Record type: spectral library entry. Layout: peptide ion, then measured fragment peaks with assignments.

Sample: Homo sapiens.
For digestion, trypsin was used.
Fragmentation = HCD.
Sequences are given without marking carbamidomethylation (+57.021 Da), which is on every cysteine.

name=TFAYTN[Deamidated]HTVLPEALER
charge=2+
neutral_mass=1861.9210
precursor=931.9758
mz | RelativeIntensity | label
:--- | :--- | :---
110.072 | 12 | Imm-H
120.081 | 7 | Imm-F
129.103 | 2 | 
136.076 | 14 | Imm-Y
147.113 | 3 | 
156.077 | 5 | 
166.704 | 3 | 
175.120 | 27 | y1
207.114 | 7 | internal-AY-CO
208.072 | 3 | 
219.114 | 3 | internal-FA
221.129 | 53 | a2
225.099 | 11 | 
227.104 | 3 | internal-PE
235.109 | 5 | internal-AY
237.124 | 3 | internal-YT-CO
247.109 | 3 | internal-YT-H2O
249.124 | 74 | b2
265.120 | 6 | internal-YT
298.141 | 5 | internal-PEA
302.152 | 5 | b3-H2O
304.164 | 4 | y2
318.146 | 4 | internal-AYT-H2O
320.162 | 69 | b3
325.688 | 3 | 
326.147 | 3 | 
336.132 | 11 | internal-TN[Deamidated]H-H2O
336.158 | 3 | internal-AYT
354.142 | 12 | internal-TN[Deamidated]H
409.188 | 2 | 
411.227 | 3 | internal-LPEA
417.247 | 5 | y3
435.202 | 5 | 
437.181 | 3 | 
451.269 | 3 | internal-HTVL
453.209 | 4 | internal-N[Deamidated]HTV
455.191 | 3 | internal-TN[Deamidated]HT
455.233 | 6 | a4
459.154 | 4 | 
483.225 | 4 | b4
488.285 | 29 | y4
489.212 | 4 | 
536.248 | 5 | 
540.269 | 3 | internal-PEALE
548.284 | 4 | 
554.263 | 3 | 
566.292 | 4 | 
573.820 | 15 | y10-H2O++
582.825 | 7 | y10++
588.245 | 6 | 
617.333 | 3 | y5
622.328 | 8 | 
622.819 | 3 | 
631.334 | 8 | y11-H2O++
649.338 | 3 | 
655.277 | 5 | 
672.852 | 8 | 
681.858 | 10 | y12-H2O++
690.863 | 7 | y12++
697.357 | 9 | y6-NH3
714.382 | 100 | y6
754.885 | 2 | 
763.390 | 8 | y13-H2O++
772.396 | 3 | y13++
790.356 | 4 | 
798.910 | 8 | y14-H2O++
807.912 | 5 | y14++
808.367 | 7 | a7
810.439 | 4 | y7-NH3
818.352 | 7 | b7-H2O
827.467 | 65 | y7
836.360 | 9 | b7
872.444 | 3 | y15-H2O++
883.433 | 3 | 
891.409 | 2 | 
901.443 | 3 | 
913.957 | 3 | 
919.396 | 5 | b8-H2O
922.967 | 7 | parent-H2O++
923.485 | 2 | 
926.536 | 57 | y8
937.408 | 6 | b8
983.555 | 3 | 
1018.471 | 6 | b9-H2O
1027.584 | 94 | y9
1036.479 | 6 | b9
1037.568 | 3 | 
1131.549 | 4 | b10-H2O
1146.631 | 5 | y10-H2O
1149.560 | 6 | b10
1164.642 | 63 | y10
1233.667 | 3 | 
1261.660 | 9 | y11-H2O
1279.669 | 53 | y11
1336.694 | 4 | 
1362.708 | 6 | y12-H2O
1380.717 | 32 | y12
1446.695 | 2 | b13
1543.783 | 8 | y13
1614.820 | 5 | y14
Reliability: very high, 99%

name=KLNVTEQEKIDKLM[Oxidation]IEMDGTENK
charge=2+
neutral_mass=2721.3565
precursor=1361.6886
mz | RelativeIntensity | label
:--- | :--- | :---
129.102 | 15 | y1-H2O
186.123 | 4 | internal-NV-CO
214.118 | 6 | internal-NV
226.118 | 7 | 
228.133 | 5 | internal-LN
244.128 | 5 | y2-NH3
261.155 | 27 | y2
311.206 | 4 | 
327.202 | 7 | internal-LNV
338.218 | 5 | b3-H2O
339.201 | 11 | b3-NH3
356.228 | 11 | b3
372.186 | 9 | y3-H2O
390.197 | 11 | y3
410.275 | 7 | 
426.197 | 4 | 
427.300 | 22 | a4
438.268 | 11 | b4-NH3
455.295 | 21 | b4
491.243 | 10 | y4
516.174 | 4 | 
528.347 | 5 | a5
530.254 | 6 | y5-H2O
531.240 | 4 | y5-NH3
548.265 | 80 | y5
556.343 | 13 | b5
572.266 | 4 | 
657.388 | 6 | a6
663.291 | 28 | y6
667.372 | 7 | b6-H2O
685.386 | 17 | b6
702.409 | 5 | 
777.310 | 4 | y7-NH3
794.330 | 29 | y7
813.445 | 13 | b7
905.364 | 4 | y8-H2O
914.494 | 8 | a8
923.373 | 30 | y8
925.459 | 5 | b8-NH3
942.484 | 27 | b8
1036.458 | 14 | y9
1047.540 | 5 | 
1053.555 | 4 | b9-NH3
1056.052 | 4 | 
1070.579 | 29 | b9
1088.047 | 6 | b18++
1119.492 | 16 | y10-CH4SO
1135.583 | 4 | 
1165.654 | 11 | b10-H2O
1166.643 | 7 | b10-NH3
1183.487 | 9 | y10
1183.667 | 14 | b10
1199.600 | 6 | 
1200.587 | 6 | 
1209.086 | 8 | y21-CH4SO++
1231.607 | 5 | b21++
1232.109 | 8 | b21++ M+1
1232.581 | 12 | y21-NH3++
1241.080 | 6 | y21++
1256.624 | 6 | 
1265.635 | 9 | y22-CH4SO++
1280.121 | 4 | b22-NH3++
1281.655 | 6 | b11-NH3
1288.620 | 4 | b22++
1294.631 | 4 | 
1296.573 | 6 | y11
1297.623 | 6 | y22++
1298.690 | 35 | b11
1301.642 | 4 | 
1312.170 | 9 | 
1320.676 | 17 | 
1321.172 | 38 | 
1329.681 | 100 | parent-CH4SO++
1343.646 | 5 | 
1344.164 | 5 | 
1344.661 | 10 | 
1352.672 | 13 | parent-H2O++
1353.172 | 27 | parent-NH3++
1424.674 | 12 | y12
1426.783 | 11 | b12
1458.672 | 4 | 
1475.693 | 13 | y13-CH4SO
1512.852 | 4 | 
1521.849 | 9 | b13-H2O
1523.851 | 4 | 
1539.682 | 9 | y13
1539.855 | 17 | b13
1588.780 | 9 | y14-CH4SO
1622.892 | 5 | b14-CH4SO
1652.773 | 5 | y14
1686.891 | 4 | b14
1716.877 | 9 | y15-CH4SO
1735.990 | 11 | b15-CH4SO
1780.859 | 5 | y15
1799.956 | 5 | 
1845.914 | 7 | y16-CH4SO
1865.008 | 5 | 
1866.022 | 7 | 
1956.946 | 5 | 
1996.050 | 5 | 
Reliability: very high, 99%

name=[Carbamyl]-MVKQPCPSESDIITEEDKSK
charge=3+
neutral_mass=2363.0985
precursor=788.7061
mz | RelativeIntensity | label
:--- | :--- | :---
129.102 | 100 | y1-H2O
130.086 | 8 | y1-NH3
133.043 | 9 | Imm-C(cam)
136.076 | 13 | 
147.059 | 22 | a1
147.113 | 28 | y1
157.097 | 9 | 
175.054 | 35 | b1
185.092 | 8 | 
199.181 | 28 | 
203.121 | 8 | 
217.137 | 25 | 
218.150 | 20 | 
227.175 | 18 | 
228.171 | 12 | 
229.118 | 8 | 
230.096 | 14 | 
234.145 | 8 | y2
244.129 | 9 | 
245.132 | 50 | 
248.161 | 13 | 
258.091 | 22 | 
262.140 | 10 | 
274.122 | 10 | b2
296.124 | 10 | internal-PSE-H2O
297.157 | 7 | 
300.156 | 9 | 
314.135 | 11 | internal-PSE
328.186 | 30 | 
331.234 | 45 | 
344.200 | 17 | 
356.230 | 7 | internal-VKQ
358.684 | 8 | 
360.160 | 9 | 
362.240 | 20 | y3
369.124 | 9 | 
399.224 | 9 | 
402.218 | 10 | b3
408.188 | 7 | 
409.208 | 16 | 
412.264 | 6 | 
431.197 | 13 | 
431.235 | 7 | 
432.225 | 8 | 
441.271 | 13 | 
442.210 | 13 | 
446.261 | 51 | 
459.227 | 80 | 
460.221 | 10 | 
461.223 | 13 | 
473.243 | 23 | 
475.169 | 8 | internal-TEED
477.267 | 16 | y4
485.243 | 11 | 
487.272 | 9 | 
498.184 | 7 | 
508.278 | 10 | 
512.263 | 14 | b4-H2O
514.246 | 10 | internal-KQPC
516.192 | 30 | internal-PSESD
530.267 | 23 | 
544.281 | 17 | 
544.317 | 24 | 
545.329 | 26 | 
571.255 | 7 | 
572.313 | 29 | 
575.245 | 9 | 
603.264 | 7 | 
606.309 | 17 | y5
613.315 | 8 | 
629.283 | 7 | 
643.351 | 13 | 
675.355 | 23 | 
686.285 | 13 | 
690.298 | 7 | 
717.346 | 7 | y6-H2O
732.403 | 7 | 
735.352 | 18 | y6
771.443 | 7 | 
773.281 | 15 | 
818.392 | 9 | y7-H2O
836.398 | 68 | y7
842.440 | 7 | 
871.410 | 8 | 
949.483 | 45 | y8
973.452 | 7 | 
1000.457 | 10 | 
1004.446 | 7 | 
1029.438 | 9 | 
1062.575 | 13 | y9
1115.487 | 12 | 
1177.599 | 12 | y10
1249.675 | 7 | 
1259.561 | 6 | 
1264.628 | 17 | y11
1279.544 | 9 | 
1302.545 | 16 | b11
1303.565 | 7 | 
1349.717 | 10 | 
1577.745 | 18 | y14
Reliability: very high, 99%

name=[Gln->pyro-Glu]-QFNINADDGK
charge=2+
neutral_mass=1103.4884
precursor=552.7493
mz | RelativeIntensity | label
:--- | :--- | :---
120.081 | 3 | Imm-F
129.102 | 3 | y1-H2O
147.112 | 2 | y1
183.112 | 2 | 
186.088 | 1 | internal-NA
186.123 | 1 | y2-H2O
200.139 | 8 | internal-NI-CO
201.123 | 3 | 
204.134 | 10 | y2
228.133 | 3 | internal-NI
231.112 | 14 | a2
259.107 | 11 | b2
269.142 | 1 | 
319.160 | 9 | y3
325.150 | 1 | 
328.128 | 3 | 
345.154 | 2 | a3
366.678 | 1 | y7++
373.149 | 71 | b3
416.178 | 1 | y4-H2O
423.699 | 3 | y8++
434.187 | 14 | y4
438.210 | 1 | 
441.211 | 9 | 
454.972 | 3 | 
458.239 | 28 | a4
479.975 | 2 | 
486.233 | 11 | b4
505.224 | 26 | y5
528.767 | 1 | 
535.231 | 1 | 
535.726 | 3 | 
537.278 | 3 | 
538.221 | 2 | 
543.748 | 2 | parent-H2O++
544.238 | 4 | parent-NH3++
583.249 | 3 | b5-NH3
584.225 | 1 | 
584.292 | 2 | 
592.799 | 1 | 
601.256 | 3 | y6-H2O
602.240 | 14 | y6-NH3
619.266 | 100 | y6
629.250 | 2 | 
630.234 | 5 | 
650.361 | 4 | 
654.293 | 1 | b6-NH3
671.312 | 5 | b6
691.361 | 1 | 
706.856 | 1 | 
708.372 | 1 | 
715.326 | 2 | y7-NH3
732.351 | 13 | y7
742.332 | 2 | 
743.324 | 2 | 
792.410 | 2 | 
812.337 | 2 | 
829.367 | 2 | y8-NH3
846.387 | 2 | y8
893.449 | 3 | 
1006.546 | 1 | 
Reliability: very high, 99%